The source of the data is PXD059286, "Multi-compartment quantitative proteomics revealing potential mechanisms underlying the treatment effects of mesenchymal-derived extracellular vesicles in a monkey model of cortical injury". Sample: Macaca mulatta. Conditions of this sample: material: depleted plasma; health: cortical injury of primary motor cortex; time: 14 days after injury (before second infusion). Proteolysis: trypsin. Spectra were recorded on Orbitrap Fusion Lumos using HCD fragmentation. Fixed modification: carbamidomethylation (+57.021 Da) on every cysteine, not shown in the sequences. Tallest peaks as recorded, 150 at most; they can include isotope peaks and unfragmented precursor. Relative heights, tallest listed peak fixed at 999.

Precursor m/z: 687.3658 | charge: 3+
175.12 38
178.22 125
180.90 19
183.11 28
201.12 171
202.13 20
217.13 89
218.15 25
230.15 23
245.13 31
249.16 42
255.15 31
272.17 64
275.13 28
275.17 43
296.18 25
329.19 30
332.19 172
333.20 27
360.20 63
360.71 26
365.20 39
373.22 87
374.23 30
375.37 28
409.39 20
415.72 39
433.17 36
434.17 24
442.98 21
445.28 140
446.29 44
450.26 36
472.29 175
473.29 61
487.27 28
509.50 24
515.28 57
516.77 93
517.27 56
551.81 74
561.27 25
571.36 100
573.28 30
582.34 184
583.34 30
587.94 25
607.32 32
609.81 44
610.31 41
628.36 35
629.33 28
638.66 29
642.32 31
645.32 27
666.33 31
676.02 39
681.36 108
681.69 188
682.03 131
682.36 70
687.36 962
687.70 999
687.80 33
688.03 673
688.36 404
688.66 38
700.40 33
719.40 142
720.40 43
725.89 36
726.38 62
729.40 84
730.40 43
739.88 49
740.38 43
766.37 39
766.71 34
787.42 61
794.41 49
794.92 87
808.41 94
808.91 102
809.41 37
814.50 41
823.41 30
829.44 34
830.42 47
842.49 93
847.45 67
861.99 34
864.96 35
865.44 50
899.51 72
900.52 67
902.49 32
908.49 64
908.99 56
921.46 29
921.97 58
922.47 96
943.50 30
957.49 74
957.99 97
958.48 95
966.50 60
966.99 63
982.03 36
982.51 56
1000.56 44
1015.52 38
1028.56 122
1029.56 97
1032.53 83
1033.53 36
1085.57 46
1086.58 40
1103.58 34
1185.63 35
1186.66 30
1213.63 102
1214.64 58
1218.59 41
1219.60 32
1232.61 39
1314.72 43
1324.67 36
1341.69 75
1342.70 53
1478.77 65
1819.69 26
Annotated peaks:
218.15  y2 +AK
275.17  y3 +G
332.19  y4 +G
445.28  y5 +L
582.34  y6 +H
719.40  y7 +H
360.20  y7(2+)
847.45  y8 +Q
1032.53  y10 +GQ
516.77  y10(2+)
1218.59  y12 +GE
609.81  y12(2+)
908.49  y17(2+)
982.03  y18(2+) +F
245.13  b2 +PF
515.28  b4 +NR
628.36  b5 +L
729.40  b6 +T
365.20  b6(2+)
842.49  b7 +I
899.51  b8 +G
450.26  b8(2+)
1028.56  b9 +E
1085.57  b10 +G
1213.63  b11 +Q
607.32  b11(2+)
1341.69  b12 +Q
1478.77  b13 +H
739.88  b13(2+)
808.41  b14(2+) +H
864.96  b15(2+) +L
921.97  b17(2+) +GG
957.49  b18(2+) +A
201.12  y2-NH3
830.42  y8-NH3
415.72  y8-NH3(2+)
1015.52  y10-NH3
1324.67  b12-NH3
217.13  a2
814.50  a7
1000.56  a9
1185.63  a11
681.36  precursor-H2O(3+)
681.69  precursor-NH3(3+)
687.36  precursor(3+)
275.13  int(HH)
202.13  y2-NH3 iso1
333.20  y4 iso1
446.29  y5 iso1
517.27  y10(2+) iso1
583.34  y6 iso1
610.31  y12(2+) iso1
682.03  precursor-NH3(3+) iso1
682.36  precursor-NH3(3+) iso2
687.70  precursor(3+) iso1
688.03  precursor(3+) iso2
688.36  precursor(3+) iso3
720.40  y7 iso1
740.38  b13(2+) iso1
808.91  b14(2+) iso1
809.41  b14(2+) iso2
900.52  b8 iso1
908.99  y17(2+) iso1
922.47  b17(2+) iso1
957.99  b18(2+) iso1
958.48  b18(2+) iso2
1029.56  b9 iso1
1033.53  y10 iso1
1086.58  b10 iso1
1214.64  b11 iso1
1219.60  y12 iso1
1342.70  b12 iso1
ID: PFNRLTIGEGQQHHLGGAK
Confidence: confident, 99%
Other contenders: none
Formula: C90H142N30O26
Calculated monoisotopic mass: 2059.0712 Da
Precursor mass error: +2.1 ppm
Explained intensity: 75%
Bond coverage: 17 of 18
Observed mass: 2059.076 Da
Specificity: one end was not made by the enzyme